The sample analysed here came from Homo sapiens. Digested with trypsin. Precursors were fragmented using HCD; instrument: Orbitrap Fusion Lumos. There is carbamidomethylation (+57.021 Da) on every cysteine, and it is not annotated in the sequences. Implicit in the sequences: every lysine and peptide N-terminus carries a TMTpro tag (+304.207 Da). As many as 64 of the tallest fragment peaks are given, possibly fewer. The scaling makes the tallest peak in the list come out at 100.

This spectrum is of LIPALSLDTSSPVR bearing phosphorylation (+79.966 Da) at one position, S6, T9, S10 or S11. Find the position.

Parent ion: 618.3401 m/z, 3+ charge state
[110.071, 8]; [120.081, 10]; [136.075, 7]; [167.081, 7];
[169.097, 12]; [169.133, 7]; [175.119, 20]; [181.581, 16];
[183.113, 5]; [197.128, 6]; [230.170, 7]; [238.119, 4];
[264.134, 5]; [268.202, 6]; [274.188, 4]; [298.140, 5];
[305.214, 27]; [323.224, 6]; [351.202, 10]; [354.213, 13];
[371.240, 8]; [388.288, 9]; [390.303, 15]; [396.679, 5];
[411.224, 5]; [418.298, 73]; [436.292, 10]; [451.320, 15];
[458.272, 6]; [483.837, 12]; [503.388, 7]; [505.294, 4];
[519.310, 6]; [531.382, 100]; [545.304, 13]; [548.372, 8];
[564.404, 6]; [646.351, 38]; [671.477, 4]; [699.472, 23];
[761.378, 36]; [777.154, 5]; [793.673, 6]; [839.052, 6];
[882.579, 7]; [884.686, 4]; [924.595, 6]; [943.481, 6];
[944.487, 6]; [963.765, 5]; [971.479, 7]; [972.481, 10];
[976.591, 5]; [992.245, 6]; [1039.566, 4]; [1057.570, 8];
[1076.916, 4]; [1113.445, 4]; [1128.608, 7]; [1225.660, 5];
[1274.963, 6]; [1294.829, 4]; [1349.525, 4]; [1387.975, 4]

The modification sits at S6, so the peptide is LIPALS(ph)LDTSSPVR. There is a fit between y6 at 646.351 and y7 at 761.378 and S6, and none between y6 at 646.351 and y7 at 761.378 and T9. The fragment evidence, y5 at 545.304, y6 at 646.351 and y7 at 761.378, agrees with S6 but not with S10. Ion evidence (y5 at 545.304, y6 at 646.351 and y7 at 761.378) fits S6, not S11.

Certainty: 99%
Peaks accounted for: 175.119: y1, 274.188: y2, 371.240: y3, 458.272: y4, 545.304: y5, 646.351: y6, 761.378: y7, 418.298: b1, 531.382: b2, 699.472: b4, 354.213: y3-NH3, 943.481: y9-H3PO4, 390.303: a1, 503.388: a2, 671.477: a4, 169.097: int. PA, 169.133: int. PV-CO, 197.128: int. PV, 305.214: cleaved tag, 944.487: y9-H3PO4 iso1